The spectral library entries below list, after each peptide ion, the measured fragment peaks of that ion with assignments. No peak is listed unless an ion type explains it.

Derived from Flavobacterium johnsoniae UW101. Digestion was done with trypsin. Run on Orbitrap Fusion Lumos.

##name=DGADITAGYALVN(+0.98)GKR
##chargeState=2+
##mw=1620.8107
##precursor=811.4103
mz         Abundance  ion
--------------------------------
173.055    15         b2
175.118    13         y1
244.092    40         b3
341.106    5          b4-H2O
359.119    61         b4
360.234    74         y3
444.207    7          a5
458.233    7          y4-NH3
472.202    7          b5
475.262    40         y4
555.238    5          b6-H2O
573.250    6          b6
574.330    14         y5
687.415    17         y6
758.450    25         y7
921.512    20         y8
978.534    71         y9
1049.571   53         y10
1133.599   7          y11-NH3
1150.618   100        y11
1263.699   8          y12
1264.702   9          y12 13C
END
Probability: 98%